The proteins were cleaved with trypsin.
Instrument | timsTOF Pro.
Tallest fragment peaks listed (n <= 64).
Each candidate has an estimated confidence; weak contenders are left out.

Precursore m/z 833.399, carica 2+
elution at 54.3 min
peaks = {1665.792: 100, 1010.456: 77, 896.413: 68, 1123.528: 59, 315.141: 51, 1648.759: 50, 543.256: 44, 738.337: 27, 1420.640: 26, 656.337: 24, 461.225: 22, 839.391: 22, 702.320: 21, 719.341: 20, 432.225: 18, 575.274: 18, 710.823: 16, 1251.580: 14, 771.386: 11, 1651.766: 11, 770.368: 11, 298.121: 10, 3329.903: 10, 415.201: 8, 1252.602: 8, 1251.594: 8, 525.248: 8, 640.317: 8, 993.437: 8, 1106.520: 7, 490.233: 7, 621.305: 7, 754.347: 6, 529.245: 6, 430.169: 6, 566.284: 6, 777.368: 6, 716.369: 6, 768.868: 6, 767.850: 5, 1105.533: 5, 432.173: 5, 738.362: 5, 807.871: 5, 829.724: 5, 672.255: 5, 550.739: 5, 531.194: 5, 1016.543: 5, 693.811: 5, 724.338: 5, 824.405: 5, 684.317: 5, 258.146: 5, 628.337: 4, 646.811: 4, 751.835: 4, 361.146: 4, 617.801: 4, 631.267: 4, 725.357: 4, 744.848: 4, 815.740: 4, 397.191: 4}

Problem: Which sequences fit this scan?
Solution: IDWQLNGTYNGEQK
Estimated confidence: almost certain, 99%

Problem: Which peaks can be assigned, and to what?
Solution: y2-NH3 (258.146), b3-H2O (397.191), b3 (415.201), int DWQ (430.169), b4-H2O (525.248), b4 (543.256), y5 (575.274), b5 (656.337), y12-NH3^2 (710.823), y12^2 (719.341), y6 (738.337), y13-H2O^2 (767.850), b6 (770.368), parent-H2O^2 (824.405), y7 (839.391), y8 (896.413), y9-NH3 (993.437), y9 (1010.456), y10-H2O (1105.533), y10-NH3 (1106.520), y10 (1123.528), y11 (1251.594), y11 iso1 (1252.602), y12-NH3 (1420.640), parent (1665.792)

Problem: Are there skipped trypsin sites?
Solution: No, none.

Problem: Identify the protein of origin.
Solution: Outer membrane receptor for ferrienterochelin and colicins (SAMN05444388_102341, A0A1M5J1B1), residues 706 to 719.